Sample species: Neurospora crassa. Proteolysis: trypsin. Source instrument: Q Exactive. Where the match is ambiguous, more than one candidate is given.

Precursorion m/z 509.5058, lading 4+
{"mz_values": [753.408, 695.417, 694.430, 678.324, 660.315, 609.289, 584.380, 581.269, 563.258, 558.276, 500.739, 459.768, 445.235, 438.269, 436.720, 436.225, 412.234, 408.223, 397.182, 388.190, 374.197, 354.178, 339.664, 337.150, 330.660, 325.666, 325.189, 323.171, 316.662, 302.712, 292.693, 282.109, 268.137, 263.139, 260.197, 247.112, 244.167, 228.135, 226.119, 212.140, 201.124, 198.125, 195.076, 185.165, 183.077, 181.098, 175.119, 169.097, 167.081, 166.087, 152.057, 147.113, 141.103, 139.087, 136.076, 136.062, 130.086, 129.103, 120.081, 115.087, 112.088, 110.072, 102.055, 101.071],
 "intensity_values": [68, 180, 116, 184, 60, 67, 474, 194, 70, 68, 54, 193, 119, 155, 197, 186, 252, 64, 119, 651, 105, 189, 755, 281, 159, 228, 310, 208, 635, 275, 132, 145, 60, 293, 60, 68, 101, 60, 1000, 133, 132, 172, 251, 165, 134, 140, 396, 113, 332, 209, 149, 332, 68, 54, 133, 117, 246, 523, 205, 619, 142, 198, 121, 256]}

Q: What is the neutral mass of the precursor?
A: The expression (m/z − 1.00728) × 4 evaluates to 2033.994 Da.

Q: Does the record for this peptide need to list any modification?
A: Yes, report phosphorylation on S5.

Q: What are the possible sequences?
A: EREPS(ph)PPPQPQQPQVIK, almost certain

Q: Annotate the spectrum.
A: 147.113 -> y1, 260.197 -> y2, 244.167 -> y4 2+, 584.380 -> y5, 292.693 -> y5 2+, 129.103 -> y1-H2O, 130.086 -> y1-NH3, 695.417 -> y6-NH3, 412.234 -> y7-NH3 2+, 268.137 -> b2-H2O, 397.182 -> b3-H2O, 581.269 -> b5-H3PO4, 678.324 -> b6-H3PO4, 339.664 -> b6-H3PO4 2+, 388.190 -> b7-H3PO4 2+, 436.720 -> b8-H3PO4 2+, 102.055 -> a1, 323.171 -> int. PPQ, 325.189 -> int. PQV, 354.178 -> int. QPQ, 101.071 -> immonium Q, 112.088 -> immonium R-NH3

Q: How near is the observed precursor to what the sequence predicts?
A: The theoretical value, m/z 509.5057, yields a relative error of +0.3 ppm.

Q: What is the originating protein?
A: DUF8035 domain-containing protein (NCU00627, Q7SI25), residues 187 to 203.

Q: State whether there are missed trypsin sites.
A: It contains 1, located after R2.

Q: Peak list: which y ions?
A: y1, y2, y4 and y5.